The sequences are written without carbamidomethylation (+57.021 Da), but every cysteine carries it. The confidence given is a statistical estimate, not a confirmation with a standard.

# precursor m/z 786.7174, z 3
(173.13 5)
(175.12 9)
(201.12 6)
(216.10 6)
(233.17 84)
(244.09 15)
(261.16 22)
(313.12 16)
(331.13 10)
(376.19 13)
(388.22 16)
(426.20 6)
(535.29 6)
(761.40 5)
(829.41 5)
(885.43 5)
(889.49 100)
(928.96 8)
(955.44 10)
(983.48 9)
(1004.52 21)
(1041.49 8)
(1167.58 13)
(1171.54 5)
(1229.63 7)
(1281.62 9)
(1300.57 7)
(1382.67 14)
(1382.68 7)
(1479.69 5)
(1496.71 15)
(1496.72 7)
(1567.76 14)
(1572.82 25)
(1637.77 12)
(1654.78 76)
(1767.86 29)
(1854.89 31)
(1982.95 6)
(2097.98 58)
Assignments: 173.13 int. SI-CO | 201.12 int. SI | 216.10 int. QS | 233.17 a2+ | 244.09 int. DQ | 261.16 b2+ | 313.12 int. DQS-H2O | 331.13 int. DQS | 376.19 b3+ | 388.22 y4+ | 535.29 y5+ | 889.49 y8+ | 983.48 y18-NH3++ | 1004.52 y9+ | 1167.58 y10+ | 1281.62 y11+ | 1382.67 y12+ | 1479.69 y13-NH3+ | 1496.71 y13+ | 1567.76 y14+ | 1637.77 y15-NH3+ | 1654.78 y15+ | 1767.86 y16+ | 1854.89 y17+ | 1982.95 y18+ | 2097.98 y19+
Top hit: FIDQSISANTNYDPTRFPSGK
Conf.: high
Mods: none
Theoretical neutral mass: 2357.1288 Da
Precursor error: +0.7 ppm
Matched intensity: 84%
Bonds covered: 14 of 20
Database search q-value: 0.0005

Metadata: The sample comes from Enterobacter cloacae. Sample conditions: strain: ATCC 23355; material: cell lysate; extract: streptavidin enrichment of click-labelled proteins. Cleaved with trypsin. MS used: Q Exactive Plus. Note that fragments of known charge are reported as if singly charged.